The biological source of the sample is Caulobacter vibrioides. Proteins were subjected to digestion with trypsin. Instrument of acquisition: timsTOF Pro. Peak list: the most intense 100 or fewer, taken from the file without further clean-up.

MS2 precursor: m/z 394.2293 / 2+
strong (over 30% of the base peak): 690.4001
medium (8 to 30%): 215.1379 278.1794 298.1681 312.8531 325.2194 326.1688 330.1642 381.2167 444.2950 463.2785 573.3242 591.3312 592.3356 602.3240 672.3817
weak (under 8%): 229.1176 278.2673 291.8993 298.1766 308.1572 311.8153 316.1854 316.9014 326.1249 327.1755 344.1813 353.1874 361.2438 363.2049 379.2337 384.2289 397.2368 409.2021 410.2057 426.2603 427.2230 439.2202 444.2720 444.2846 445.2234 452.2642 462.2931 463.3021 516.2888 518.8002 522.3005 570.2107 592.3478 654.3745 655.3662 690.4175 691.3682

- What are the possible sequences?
  PVETLTK 0.98

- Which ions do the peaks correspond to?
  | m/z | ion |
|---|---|
| 361.2438 | y3 +LTK |
| 462.2931 | y4 +T |
| 591.3312 | y5 +E |
| 690.4001 | y6 +V |
| 326.1688 | b3 +PVE |
| 427.2230 | b4 +T |
| 444.2846 | y4-H2O |
| 573.3242 | y5-H2O |
| 672.3817 | y6-H2O |
| 308.1572 | b3-H2O |
| 409.2021 | b4-H2O |
| 522.3005 | b5-H2O |
| 298.1766 | a3 |
| 215.1379 | internal TL |
| 229.1176 | internal VE |
| 316.1854 | internal TLT |
| 330.1642 | internal VET |
| 344.1813 | internal ETL |
| 327.1755 | b3 13C |
| 592.3356 | y5 13C |

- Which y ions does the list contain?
  y3, y4, y5 and y6.

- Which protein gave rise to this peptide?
  Pyruvate, phosphate dikinase (CA606_05865, A0A290MIS4), residues 2 to 8 (shared; other genes: 1).

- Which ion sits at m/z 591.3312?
  m/z: 591.3312 | Ion: y5 | Description: the last 5 residues (ETLTK), charge 1+

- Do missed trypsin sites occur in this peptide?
  Zero.